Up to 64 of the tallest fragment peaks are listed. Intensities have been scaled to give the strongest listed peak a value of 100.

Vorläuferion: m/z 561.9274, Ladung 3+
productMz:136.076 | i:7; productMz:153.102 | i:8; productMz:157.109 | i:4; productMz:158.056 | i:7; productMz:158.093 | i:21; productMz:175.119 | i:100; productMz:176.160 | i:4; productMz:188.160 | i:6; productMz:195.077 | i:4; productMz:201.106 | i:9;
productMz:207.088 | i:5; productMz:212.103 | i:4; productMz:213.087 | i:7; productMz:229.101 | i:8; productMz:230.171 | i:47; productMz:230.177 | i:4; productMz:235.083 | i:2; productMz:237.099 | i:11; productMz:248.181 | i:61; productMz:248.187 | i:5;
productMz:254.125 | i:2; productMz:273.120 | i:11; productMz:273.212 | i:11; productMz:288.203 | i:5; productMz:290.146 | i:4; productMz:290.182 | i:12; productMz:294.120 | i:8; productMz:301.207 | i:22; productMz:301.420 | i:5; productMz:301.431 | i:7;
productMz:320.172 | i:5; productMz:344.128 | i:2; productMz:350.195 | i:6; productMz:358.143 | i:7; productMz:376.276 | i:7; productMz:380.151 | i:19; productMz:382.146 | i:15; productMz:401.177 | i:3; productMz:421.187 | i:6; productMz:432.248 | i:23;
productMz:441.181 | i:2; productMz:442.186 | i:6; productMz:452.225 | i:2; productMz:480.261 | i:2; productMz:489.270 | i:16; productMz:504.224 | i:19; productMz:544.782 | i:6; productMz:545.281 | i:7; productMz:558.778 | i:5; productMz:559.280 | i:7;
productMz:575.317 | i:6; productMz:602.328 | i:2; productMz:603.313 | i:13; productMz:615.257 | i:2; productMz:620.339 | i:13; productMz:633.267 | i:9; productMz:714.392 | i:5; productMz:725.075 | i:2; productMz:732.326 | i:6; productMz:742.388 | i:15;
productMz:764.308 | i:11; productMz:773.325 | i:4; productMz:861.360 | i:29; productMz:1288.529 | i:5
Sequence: (tmt)-AMGNRPMEM(ox)MDR 80%; else (tmt)-AMGNRPM(ox)EMMDR 15%
The doubt is over which residue is modified.
Precursor neutral mass: 1682.760 Da
Marked peaks for the first candidate: 175.119 is y1, 290.146 is y2, 421.187 is y3, 301.207 is b1, 432.248 is b2, 489.270 is b3, 603.313 is b4, 558.778 is b8++, 157.109 is y1-H2O, 158.093 is y1-NH3, 273.120 is y2-NH3, 504.224 is y4-CH4SO, 633.267 is y5-CH4SO, 764.308 is y6-CH4SO, 861.360 is y7-CH4SO, 742.388 is b5-NH3, 273.212 is a1, 575.317 is a4, 358.143 is PME internal, 230.171 is cleaved tag, 559.280 is b8++ isotope

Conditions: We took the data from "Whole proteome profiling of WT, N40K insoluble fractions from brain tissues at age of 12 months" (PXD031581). Organism: Mus musculus. Experimental condition: run type: fraction series; material: hippocampus; time: 12 months of age; extract: RIPA-insoluble fraction (8 M urea, 2% SDS); tmt mix: wild type and N40K transgenic; fraction: 35. Digest: trypsin. Instrument used: Q Exactive HF. Fragmentation used: HCD.